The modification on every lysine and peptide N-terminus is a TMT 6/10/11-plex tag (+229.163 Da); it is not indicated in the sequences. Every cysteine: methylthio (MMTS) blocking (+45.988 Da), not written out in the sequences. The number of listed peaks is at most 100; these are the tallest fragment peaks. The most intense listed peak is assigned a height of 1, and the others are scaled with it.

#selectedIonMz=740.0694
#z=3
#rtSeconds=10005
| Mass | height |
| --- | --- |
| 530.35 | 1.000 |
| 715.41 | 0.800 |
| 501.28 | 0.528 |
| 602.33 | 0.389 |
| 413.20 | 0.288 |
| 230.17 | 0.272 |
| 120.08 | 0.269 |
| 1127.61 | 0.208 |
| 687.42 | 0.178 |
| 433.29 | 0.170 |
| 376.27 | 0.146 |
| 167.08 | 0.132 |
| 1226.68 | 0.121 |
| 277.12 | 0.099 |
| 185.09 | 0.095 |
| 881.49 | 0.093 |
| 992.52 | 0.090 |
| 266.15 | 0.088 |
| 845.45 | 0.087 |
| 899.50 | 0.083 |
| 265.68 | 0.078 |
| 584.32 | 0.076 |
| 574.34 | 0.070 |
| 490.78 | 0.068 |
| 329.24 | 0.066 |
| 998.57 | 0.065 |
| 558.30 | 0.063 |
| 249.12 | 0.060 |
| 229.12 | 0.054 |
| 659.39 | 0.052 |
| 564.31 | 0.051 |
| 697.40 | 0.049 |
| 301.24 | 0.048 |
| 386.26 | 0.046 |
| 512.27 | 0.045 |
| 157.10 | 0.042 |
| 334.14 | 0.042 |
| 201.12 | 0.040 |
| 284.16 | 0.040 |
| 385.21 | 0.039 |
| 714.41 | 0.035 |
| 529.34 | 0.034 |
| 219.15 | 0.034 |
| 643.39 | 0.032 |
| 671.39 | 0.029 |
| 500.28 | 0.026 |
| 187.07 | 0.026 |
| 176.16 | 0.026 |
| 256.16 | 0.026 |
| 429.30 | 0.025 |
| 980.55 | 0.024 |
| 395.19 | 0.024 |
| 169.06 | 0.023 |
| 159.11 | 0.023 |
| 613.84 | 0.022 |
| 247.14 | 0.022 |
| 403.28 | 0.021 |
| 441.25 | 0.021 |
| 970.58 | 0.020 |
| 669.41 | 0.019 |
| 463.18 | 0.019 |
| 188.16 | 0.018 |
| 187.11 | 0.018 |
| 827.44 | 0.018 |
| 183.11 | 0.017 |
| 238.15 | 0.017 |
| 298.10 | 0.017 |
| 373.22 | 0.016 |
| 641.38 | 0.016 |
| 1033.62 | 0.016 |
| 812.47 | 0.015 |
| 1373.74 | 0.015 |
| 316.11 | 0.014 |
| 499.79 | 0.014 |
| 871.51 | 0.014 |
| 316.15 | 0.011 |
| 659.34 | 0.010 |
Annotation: y1+ +K = 376.27 | y2+ +G = 433.29 | y3+ +P = 530.35 | y3++ = 265.68 | y4+ +E = 659.39 | y6+ +EG = 845.45 | y7+ +F = 992.52 | b1+ +V = 329.24 | b2+ +G = 386.26 | b3+ +D = 501.28 | b4+ +T = 602.33 | b5+ +I = 715.41 | b6+ +P = 812.47 | b7+ +S = 899.50 | b8+ +V = 998.57 | b9+ +E = 1127.61 | b10+ +V = 1226.68 | b11+ +F = 1373.74 | y4-H2O+ = 641.38 | y6-H2O+ = 827.44 | b4-H2O+ = 584.32 | b5-H2O+ = 697.40 | b7-H2O+ = 881.49 | b8-H2O+ = 980.55 | a1+ = 301.24 | a4+ = 574.34 | a5+ = 687.42 | a7+ = 871.51 | a8+ = 970.58 | internal PS-CO = 157.10 | internal SV-CO = 159.11 | internal PS-H2O = 167.08 | internal EG-H2O = 169.06 | internal PS = 185.09 | internal EG = 187.07 | internal SV = 187.11 | internal VE-CO = 201.12 | internal VF-CO = 219.15 | internal VE = 229.12 | internal VF = 247.14 | internal FE-CO = 249.12 | internal PSV-H2O = 266.15 | internal FE = 277.12 | internal PSV = 284.16 | internal EGE-H2O = 298.10 | internal EGE = 316.11 | internal SVE = 316.15 | internal FEG = 334.14 | internal PSVE = 413.20 | internal FEGE = 463.18 | internal PSVEV = 512.27 | internal PSVEVF = 659.34 | immonium F = 120.08 | whole tag = 230.17
Sequence: VGDTIPSVEVFEGEPGK (very strong, 99%)
Modifications: only the fixed ones | Molecular formula: C94[13C]8H162N20[15N]2O32 | Calculated mass: 2217.1935 Da | Error: -3.2 ppm | Bonds covered: 15 of 16 | Source protein: Peroxiredoxin-5, mitochondrial (Prdx5, Q9R063) | Protein positions: 57-73 | Species: Rattus norvegicus | Precursor neutral mass: 2217.186 Da | Stretches of unproven order: E12-G13

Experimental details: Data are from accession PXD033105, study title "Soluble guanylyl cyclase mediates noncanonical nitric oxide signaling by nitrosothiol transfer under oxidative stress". Organisms in this study: Mus musculus and Rattus norvegicus. The protease used was trypsin. Acquired on Q Exactive HF.